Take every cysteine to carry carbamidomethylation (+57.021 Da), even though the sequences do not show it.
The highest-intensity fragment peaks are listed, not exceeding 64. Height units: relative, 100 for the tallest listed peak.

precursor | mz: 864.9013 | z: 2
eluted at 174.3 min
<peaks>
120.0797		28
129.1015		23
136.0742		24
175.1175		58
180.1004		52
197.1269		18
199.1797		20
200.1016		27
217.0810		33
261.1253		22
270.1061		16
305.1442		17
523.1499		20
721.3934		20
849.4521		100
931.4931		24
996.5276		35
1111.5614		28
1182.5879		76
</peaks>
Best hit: TDAQMADFGAAAQYLR
Est. probability: 90%
Alternative assignments: none in contention
PTMs: none
Calculated mass: 1727.7937 Da
Precursor error: -3.3 ppm
Cleavages seen: 7 of 15
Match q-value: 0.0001
What each peak is: 849.4521 (y8) | 1182.5879 (y11) | 175.1175 (y1) | 996.5276 (y9) | 217.0810 (b2) | 1111.5614 (y10) | 120.0797 (imm F) | 200.1016 (internal AQ) | 136.0742 (imm Y) | 721.3934 (y6) | 270.1061 (b3-18)

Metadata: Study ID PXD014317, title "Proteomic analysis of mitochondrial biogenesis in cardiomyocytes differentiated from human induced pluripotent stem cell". Species listed for the study: Homo sapiens and Mus musculus. Sample details: material: iPSC-derived cardiomyocytes; time: day 40 of differentiation; extract: mitochondria-enriched protein extract. Protease for the digest: trypsin. Tandem mass spectra were obtained on Q Exactive.